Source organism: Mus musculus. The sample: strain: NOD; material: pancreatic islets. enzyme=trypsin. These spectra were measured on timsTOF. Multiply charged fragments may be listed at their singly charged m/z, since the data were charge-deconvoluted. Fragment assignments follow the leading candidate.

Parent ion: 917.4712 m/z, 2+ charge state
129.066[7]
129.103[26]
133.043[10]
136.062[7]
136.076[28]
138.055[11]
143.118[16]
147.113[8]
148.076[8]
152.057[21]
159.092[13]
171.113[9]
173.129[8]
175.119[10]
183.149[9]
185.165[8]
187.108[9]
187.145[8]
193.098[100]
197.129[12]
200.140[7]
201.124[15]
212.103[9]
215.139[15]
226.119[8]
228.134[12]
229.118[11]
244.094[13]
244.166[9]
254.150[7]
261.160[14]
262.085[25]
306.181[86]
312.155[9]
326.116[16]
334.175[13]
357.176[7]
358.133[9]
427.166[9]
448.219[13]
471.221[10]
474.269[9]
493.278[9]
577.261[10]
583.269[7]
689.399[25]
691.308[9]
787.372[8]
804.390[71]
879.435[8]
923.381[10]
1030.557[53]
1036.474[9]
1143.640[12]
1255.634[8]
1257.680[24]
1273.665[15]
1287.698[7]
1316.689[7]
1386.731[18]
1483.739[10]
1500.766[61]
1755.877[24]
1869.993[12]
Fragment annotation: 136.076: Y immonium, 143.118: LG-CO internal, 171.113: LG internal, 175.119: y1, 193.098: a1, 200.140: IN-CO internal, 228.134: IN internal, 244.094: NE internal, 306.181: a2, 334.175: b2, 357.176: INE internal, 448.219: b3, 471.221: INEN internal, 474.269: y4, 577.261: b4, 691.308: b5, 787.372: b6-NH3, 804.390: b6, 1030.557: b8, 1143.640: y10, 1257.680: y11, 1386.731: y12, 1483.739: y13-NH3, 1500.766: y13
Possible sequences:
#1 [Carbamidomethyl]-YINENLIINTDELGR	0.70